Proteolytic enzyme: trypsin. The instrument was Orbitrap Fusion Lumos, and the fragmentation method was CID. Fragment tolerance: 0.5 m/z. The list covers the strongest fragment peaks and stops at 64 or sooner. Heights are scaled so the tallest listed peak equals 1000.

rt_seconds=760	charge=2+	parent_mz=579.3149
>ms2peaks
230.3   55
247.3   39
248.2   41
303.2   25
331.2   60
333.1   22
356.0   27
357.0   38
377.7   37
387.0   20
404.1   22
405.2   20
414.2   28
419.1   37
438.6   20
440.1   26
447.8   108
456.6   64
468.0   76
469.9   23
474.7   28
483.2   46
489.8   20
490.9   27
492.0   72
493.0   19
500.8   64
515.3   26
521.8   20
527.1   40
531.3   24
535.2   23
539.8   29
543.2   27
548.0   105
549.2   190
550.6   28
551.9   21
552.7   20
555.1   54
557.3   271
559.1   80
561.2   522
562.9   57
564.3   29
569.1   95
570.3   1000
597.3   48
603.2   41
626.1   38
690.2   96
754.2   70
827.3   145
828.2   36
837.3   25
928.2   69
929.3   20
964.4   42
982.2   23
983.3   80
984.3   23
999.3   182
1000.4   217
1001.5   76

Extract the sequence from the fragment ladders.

With m/z 579.3149 and charge 2+, the precursor has a neutral mass of 1156.615 Da.

The y ions, taken from the C-terminus, build up from water plus a proton (19.018):
y? 404.1: +385.1 = a gap, not read here
y? 603.2: +199.1 = perhaps A + Q (order unknown)
y? 690.2: +87.0 = S
y? 827.3: +137.1 = H
Step from the last y ion to MH+: 330.3 = T with the terminal +229.16

b ladder from the N-terminus, baseline proton = 1.007:
b1 331.2: +330.2 = T with the terminal +229.16
b2 468.0: +136.8 = H
b3 555.1: +87.1 = S
b4 626.1: +71.0 = A
b5 754.2: +128.1 = Q
b? 983.3: +229.1 = perhaps D + N, or Q + T (order unknown)
Last b ion to MH+ minus water: 156.3 = R

That gives [TMT6plex]-THSAQ{229.1}R; these steps do not settle the rest.

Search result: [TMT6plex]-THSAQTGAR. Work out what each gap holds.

229.1: TGA, 229.106 by calculation
Its calculated mass is 1156.615 Da, and the precursor gives 1156.615.

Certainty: confident
What each peak is:
b1	331.2
y4-NH3	387.0
y4	404.1
a2	440.1
b7-H2O^2+	447.8
b2	468.0
a3	527.1
b3	555.1
precursor-H2O^2+	570.3
y6	603.2
b4	626.1
y7	690.2
b5	754.2
y8	827.3
y8 13C	828.2
b6-H2O	837.3
b8	983.3
b8 13C	984.3